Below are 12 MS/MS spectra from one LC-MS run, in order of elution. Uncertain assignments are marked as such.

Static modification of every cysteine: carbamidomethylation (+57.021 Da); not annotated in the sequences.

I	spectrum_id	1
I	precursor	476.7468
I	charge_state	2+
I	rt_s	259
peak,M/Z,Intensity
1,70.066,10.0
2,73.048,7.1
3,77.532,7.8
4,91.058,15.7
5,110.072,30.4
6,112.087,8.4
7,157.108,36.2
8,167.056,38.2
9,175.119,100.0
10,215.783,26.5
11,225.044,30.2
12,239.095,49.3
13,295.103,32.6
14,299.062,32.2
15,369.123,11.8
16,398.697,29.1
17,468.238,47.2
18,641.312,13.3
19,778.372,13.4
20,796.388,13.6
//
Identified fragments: 175.119 = y1, 796.388 = y6, 398.697 = y6++, 641.312 = b5, 778.372 = b6, 157.108 = y1-H2O, 468.238 = parent-NH3++, 110.072 = imm H, 112.087 = imm R-NH3
Hits:
  RHAEFHR: 30%

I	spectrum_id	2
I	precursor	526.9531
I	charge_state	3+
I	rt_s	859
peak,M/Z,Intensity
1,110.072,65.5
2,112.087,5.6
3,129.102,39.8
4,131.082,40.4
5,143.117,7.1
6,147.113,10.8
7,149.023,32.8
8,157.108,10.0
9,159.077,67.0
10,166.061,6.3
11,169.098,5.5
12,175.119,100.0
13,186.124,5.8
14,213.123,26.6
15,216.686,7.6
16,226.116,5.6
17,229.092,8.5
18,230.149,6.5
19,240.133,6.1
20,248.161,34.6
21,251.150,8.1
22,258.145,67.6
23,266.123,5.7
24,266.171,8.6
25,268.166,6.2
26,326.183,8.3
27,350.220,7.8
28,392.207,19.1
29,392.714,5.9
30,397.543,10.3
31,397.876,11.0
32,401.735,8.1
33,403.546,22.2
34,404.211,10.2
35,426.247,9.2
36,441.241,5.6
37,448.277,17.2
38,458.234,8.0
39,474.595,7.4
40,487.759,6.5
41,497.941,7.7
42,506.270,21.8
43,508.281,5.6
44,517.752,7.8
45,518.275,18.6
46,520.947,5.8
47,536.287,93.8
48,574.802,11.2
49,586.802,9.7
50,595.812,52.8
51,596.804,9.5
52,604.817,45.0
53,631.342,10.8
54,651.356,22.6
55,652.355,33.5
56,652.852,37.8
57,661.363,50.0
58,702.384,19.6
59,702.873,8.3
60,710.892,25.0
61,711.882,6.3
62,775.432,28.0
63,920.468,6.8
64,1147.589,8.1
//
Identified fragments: -
Hits: no confident match

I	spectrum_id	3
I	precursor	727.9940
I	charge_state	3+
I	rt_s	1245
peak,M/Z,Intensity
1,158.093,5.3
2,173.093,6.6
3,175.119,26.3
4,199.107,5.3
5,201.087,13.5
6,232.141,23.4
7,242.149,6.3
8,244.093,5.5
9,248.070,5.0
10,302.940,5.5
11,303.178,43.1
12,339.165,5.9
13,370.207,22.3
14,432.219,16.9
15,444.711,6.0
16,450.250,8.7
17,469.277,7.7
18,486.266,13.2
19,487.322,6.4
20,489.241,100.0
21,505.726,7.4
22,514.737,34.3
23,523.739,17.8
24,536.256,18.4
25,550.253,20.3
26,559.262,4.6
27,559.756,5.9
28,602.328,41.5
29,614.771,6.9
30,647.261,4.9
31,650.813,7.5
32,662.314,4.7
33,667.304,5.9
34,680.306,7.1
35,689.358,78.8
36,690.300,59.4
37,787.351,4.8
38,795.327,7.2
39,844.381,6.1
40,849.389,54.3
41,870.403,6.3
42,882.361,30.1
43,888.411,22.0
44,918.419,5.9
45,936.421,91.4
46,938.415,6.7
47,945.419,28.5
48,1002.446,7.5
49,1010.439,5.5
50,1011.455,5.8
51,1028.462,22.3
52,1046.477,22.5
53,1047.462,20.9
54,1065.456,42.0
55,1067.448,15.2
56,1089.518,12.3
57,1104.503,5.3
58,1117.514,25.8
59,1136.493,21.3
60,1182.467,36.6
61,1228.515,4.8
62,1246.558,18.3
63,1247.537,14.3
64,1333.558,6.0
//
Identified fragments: -
Hits: no reliable match

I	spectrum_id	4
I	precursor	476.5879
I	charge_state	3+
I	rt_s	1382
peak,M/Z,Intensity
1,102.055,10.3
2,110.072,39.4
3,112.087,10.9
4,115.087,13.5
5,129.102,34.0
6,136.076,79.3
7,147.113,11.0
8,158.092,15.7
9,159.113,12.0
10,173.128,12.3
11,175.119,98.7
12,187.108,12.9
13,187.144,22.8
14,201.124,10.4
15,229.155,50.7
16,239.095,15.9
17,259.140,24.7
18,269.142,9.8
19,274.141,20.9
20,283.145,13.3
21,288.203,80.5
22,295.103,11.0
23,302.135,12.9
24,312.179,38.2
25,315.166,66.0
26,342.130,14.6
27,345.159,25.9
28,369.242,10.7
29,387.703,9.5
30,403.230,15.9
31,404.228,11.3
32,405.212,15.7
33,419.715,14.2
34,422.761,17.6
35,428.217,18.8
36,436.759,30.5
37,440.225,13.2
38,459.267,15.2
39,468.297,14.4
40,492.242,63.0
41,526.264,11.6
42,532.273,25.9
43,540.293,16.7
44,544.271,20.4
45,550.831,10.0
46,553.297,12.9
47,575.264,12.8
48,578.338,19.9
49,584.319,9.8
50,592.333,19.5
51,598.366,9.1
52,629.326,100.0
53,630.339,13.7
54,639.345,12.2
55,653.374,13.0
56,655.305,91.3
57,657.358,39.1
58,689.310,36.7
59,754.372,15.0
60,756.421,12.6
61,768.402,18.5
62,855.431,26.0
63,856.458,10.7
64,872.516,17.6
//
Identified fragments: -
Hits: unknown
Several fragments fit a peptide of similar m/z: SHHNVGGLPEDLR, charge 3, m/z 477.58; its peaks: 175.119 = y1, 288.203 = y2, 403.230 = y3, 532.273 = y4, 629.326 = y5, 689.310 = b7, 856.458 = y8

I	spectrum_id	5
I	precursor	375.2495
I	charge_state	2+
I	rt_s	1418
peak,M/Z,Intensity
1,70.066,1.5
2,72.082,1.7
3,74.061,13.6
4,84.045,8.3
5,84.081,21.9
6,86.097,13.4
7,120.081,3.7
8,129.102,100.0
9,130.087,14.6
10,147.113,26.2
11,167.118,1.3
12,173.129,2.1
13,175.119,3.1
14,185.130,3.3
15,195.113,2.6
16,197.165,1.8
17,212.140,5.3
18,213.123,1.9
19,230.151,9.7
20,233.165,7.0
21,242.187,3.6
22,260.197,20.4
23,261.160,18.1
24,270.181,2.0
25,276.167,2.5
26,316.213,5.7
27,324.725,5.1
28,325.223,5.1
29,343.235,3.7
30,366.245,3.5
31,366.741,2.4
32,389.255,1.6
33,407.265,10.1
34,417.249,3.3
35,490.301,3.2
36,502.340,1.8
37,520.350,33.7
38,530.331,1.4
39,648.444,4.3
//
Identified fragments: -
Hits: unknown

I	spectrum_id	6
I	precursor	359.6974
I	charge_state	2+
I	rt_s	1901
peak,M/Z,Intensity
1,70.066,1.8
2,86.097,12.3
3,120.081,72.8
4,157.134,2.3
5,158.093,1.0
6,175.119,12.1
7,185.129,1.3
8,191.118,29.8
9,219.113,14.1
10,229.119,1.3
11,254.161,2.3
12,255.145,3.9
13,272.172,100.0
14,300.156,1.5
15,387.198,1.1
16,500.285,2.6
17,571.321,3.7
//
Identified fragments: -
Hits: unknown

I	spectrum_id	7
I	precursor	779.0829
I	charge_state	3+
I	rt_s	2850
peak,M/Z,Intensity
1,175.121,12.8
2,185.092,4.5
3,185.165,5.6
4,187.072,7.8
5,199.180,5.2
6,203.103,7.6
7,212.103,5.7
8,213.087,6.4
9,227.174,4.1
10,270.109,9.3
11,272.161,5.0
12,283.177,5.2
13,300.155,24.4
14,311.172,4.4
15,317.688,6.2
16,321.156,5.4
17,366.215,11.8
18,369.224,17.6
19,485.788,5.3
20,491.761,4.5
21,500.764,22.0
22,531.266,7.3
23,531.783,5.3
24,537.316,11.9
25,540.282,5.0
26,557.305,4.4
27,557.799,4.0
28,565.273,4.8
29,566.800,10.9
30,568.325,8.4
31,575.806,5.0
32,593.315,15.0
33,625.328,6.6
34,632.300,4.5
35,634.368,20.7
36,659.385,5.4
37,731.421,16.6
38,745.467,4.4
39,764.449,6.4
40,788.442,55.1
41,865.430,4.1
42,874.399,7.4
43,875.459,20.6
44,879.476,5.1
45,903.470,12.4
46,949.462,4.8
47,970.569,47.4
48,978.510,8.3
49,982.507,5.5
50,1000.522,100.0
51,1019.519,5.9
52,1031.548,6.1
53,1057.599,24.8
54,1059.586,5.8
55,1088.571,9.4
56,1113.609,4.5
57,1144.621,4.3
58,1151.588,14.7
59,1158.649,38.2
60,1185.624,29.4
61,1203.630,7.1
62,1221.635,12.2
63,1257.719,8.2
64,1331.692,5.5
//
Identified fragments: -
Hits: not identified
Several fragments fit a peptide of similar m/z: HILFGPVDSGQPGGVSETAAAGLR, charge 3, m/z 779.40; its peaks: 175.121 = y1, 568.325 = b5, 659.385 = y7, 764.449 = b7, 875.459 = y9, 879.476 = b8, 1031.548 = y11, 1088.571 = y12, 1151.588 = b11, 1185.624 = y13

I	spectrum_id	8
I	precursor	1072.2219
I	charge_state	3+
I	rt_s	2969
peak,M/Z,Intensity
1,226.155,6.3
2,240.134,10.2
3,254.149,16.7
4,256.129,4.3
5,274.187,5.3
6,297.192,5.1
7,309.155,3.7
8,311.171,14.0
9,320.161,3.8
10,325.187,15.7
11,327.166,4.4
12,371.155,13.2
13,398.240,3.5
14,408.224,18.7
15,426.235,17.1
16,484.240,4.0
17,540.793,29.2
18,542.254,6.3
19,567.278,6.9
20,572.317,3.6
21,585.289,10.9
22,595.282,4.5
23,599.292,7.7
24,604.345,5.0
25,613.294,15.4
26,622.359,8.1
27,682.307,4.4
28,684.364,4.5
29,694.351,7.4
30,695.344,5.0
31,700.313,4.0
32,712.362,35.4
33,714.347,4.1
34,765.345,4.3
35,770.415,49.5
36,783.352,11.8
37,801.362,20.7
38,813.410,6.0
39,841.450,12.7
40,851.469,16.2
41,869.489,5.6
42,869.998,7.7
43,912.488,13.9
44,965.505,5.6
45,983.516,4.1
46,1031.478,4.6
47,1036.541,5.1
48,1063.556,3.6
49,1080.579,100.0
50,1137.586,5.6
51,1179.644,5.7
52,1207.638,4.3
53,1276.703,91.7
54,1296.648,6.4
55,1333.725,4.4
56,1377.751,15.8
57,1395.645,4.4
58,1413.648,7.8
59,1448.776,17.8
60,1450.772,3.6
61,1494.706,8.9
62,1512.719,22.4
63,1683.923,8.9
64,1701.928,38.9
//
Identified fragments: -
Hits: no peptide assigned

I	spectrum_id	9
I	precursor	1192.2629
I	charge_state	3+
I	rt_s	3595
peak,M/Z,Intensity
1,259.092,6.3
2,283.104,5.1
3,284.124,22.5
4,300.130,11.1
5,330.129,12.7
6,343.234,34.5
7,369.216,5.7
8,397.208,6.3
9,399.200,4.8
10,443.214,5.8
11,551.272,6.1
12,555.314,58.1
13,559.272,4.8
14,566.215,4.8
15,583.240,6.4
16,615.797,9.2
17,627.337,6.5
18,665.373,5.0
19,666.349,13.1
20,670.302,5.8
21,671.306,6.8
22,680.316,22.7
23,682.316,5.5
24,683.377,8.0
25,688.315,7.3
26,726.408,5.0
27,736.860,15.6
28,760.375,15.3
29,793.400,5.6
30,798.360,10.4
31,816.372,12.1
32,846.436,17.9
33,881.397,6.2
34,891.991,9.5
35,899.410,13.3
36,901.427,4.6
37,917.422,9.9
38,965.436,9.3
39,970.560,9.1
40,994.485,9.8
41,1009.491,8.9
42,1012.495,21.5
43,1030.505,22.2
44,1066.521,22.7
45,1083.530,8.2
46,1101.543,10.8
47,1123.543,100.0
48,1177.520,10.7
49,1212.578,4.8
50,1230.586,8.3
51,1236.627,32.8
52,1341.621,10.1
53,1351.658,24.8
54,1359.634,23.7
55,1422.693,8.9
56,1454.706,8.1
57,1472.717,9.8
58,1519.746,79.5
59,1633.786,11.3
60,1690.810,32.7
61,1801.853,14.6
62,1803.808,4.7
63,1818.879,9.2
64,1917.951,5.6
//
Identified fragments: -
Hits: no confident match

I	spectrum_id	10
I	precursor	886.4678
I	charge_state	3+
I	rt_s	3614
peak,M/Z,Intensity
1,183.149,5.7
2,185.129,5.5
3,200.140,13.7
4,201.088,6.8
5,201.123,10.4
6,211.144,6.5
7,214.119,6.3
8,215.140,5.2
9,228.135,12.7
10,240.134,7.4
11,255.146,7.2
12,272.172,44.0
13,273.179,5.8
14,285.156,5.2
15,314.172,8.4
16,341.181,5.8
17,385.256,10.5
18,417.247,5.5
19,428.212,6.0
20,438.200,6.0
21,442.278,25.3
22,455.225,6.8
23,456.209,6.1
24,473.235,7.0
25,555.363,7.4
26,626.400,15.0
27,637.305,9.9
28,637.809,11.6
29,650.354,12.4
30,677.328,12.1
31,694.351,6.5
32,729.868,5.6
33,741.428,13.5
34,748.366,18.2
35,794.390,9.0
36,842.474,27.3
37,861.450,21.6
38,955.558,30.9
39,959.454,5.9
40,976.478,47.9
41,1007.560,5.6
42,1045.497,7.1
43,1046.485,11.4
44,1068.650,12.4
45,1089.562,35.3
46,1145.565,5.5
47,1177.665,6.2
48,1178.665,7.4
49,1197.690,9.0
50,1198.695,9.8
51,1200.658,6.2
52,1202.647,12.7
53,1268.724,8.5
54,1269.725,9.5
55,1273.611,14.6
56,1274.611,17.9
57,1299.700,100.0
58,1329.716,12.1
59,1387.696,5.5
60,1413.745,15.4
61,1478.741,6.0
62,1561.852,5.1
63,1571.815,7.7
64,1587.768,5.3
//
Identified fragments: -
Hits: not identified

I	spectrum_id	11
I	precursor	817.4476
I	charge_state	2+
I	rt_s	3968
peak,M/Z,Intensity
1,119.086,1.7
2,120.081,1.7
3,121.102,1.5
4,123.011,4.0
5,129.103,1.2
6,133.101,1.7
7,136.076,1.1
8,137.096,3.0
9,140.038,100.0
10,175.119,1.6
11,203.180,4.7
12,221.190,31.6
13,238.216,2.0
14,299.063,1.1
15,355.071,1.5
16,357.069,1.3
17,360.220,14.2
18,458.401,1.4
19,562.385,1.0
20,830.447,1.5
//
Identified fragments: -
Hits: no reliable match

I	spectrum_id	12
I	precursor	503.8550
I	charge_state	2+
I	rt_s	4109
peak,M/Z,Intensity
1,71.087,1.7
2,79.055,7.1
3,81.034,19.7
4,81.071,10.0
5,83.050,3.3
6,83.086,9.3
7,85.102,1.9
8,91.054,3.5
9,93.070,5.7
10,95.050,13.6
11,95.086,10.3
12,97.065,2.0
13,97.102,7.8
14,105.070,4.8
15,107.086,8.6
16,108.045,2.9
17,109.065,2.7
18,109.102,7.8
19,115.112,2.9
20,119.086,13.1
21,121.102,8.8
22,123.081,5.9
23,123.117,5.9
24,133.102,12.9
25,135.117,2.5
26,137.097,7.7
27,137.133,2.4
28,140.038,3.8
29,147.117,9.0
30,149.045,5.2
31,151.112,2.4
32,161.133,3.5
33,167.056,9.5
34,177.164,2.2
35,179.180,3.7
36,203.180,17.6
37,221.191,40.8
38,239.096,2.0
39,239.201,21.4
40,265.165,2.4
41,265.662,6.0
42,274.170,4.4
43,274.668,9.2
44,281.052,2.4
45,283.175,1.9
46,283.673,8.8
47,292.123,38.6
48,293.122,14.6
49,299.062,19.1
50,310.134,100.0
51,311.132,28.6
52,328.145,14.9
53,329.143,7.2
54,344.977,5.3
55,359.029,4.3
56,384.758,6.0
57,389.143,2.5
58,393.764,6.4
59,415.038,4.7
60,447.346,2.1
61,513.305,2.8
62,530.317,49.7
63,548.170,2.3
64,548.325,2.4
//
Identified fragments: -
Hits: unassigned

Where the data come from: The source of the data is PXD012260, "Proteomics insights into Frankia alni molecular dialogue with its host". The material is from Frankia alni ACN14a. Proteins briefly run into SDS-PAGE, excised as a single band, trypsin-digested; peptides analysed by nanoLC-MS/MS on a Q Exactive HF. Cleaved with trypsin.